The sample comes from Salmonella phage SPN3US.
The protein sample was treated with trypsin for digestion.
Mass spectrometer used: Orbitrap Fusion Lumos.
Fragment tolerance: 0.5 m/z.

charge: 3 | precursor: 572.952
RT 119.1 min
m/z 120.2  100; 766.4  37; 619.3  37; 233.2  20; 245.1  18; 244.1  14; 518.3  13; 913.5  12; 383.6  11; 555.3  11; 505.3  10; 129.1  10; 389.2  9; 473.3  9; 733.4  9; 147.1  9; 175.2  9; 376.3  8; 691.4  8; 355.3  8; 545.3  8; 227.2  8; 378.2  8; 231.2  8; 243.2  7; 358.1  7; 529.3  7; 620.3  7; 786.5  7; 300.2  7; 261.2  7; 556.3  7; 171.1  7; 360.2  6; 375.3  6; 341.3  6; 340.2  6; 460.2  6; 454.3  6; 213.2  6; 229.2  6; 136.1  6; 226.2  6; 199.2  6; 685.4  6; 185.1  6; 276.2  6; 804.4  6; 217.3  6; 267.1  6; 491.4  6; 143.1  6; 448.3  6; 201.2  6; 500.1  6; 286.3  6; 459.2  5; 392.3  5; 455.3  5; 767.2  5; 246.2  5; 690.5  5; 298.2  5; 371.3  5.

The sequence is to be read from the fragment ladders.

With a charge of 3+, the precursor at m/z 572.952 amounts to 1715.834 Da as a neutral molecule.

y series, C-terminal end first, starting from the mass of water plus a proton (19.018):
y1 147.1: +128.1 = K/Q
y2 276.2: +129.1 = E
y3 389.2: +113.0 = L/I
y4 518.3: +129.1 = E
y5 619.3: +101.0 = T
y6 766.4: +147.1 = F
y7 913.5: +147.1 = F
Subtracting the last y ion from MH+: 803.3 = an unread stretch

The b-ion series, read from the N-terminus, with a start of 1.007 (one proton):
b2 261.2: +260.2 = a gap consistent with E + M, or F + L/I, or L/I + M(+15.99), or P + Y
b3 376.3: +115.1 = D
b4 505.3: +129.0 = E
b6 733.4: +228.1 = a gap consistent with D + L/I, or E + V, or M + P, or N + N
b7 804.4: +71.0 = A

These singly charged ions give only part of the sequence: <260.2>DE<228.1>AFFTELE(K/Q). I and L are not distinguished.

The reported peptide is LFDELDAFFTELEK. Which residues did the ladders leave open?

LF accounts for the 260.2 gap (calc. 260.152).
LD accounts for the 228.1 gap (calc. 228.111).
Whole peptide: calculated 1715.829 Da, measured 1715.834.

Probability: 0.99
Peak identities:
y1	147.1
y2	276.2
y3	389.2
y4	518.3
y5	619.3
y6	766.4
y7	913.5
b2	261.2
b3	376.3
b4	505.3
b6	733.4
b7	804.4
y1-H2O	129.1
a2	233.2
b2-NH3 or b4-H2O++	244.1
immonium F	120.2
y5 isotope	620.3
y6 isotope	767.2